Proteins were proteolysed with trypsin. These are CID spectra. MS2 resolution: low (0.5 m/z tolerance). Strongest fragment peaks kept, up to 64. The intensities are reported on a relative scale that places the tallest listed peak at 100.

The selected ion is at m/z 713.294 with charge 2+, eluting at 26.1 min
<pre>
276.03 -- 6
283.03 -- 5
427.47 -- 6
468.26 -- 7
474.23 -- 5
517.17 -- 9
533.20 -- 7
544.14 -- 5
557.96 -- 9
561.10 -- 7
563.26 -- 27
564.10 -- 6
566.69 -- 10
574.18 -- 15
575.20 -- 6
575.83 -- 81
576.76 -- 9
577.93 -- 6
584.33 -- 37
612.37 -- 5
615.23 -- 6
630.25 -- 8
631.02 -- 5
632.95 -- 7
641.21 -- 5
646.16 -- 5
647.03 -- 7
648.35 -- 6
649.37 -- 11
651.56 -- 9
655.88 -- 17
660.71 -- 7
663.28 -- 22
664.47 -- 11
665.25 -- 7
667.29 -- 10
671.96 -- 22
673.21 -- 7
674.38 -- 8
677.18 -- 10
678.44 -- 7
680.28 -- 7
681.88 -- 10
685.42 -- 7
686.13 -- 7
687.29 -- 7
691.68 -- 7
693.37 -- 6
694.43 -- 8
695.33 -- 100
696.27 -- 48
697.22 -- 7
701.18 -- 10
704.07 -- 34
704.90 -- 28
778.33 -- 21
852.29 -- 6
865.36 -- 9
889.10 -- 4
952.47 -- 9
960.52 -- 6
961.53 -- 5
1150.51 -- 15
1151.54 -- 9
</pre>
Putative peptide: DC[Carbamidomethyl]PTSSGFGGGGGGGR
Certainty: 99%
Elemental formula: C55H84N20O23S; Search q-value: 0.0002; Residues whose order the peaks leave open: P3-T4, G7-F8, G10-R16
Ion assignments:
b2	276.03
b4	474.23
y7	517.17
a5	533.20
b5-17	544.14
b5	561.10
y14-18^2	566.69
y8	574.18
y8+i	575.20
y14^2	575.83
b6-18	630.25
y15^2	655.88
a7	677.18
precursor-18^2	704.07
y10	778.33
b8	852.29
y11	865.36
y12	952.47
y14	1150.51
y14+i	1151.54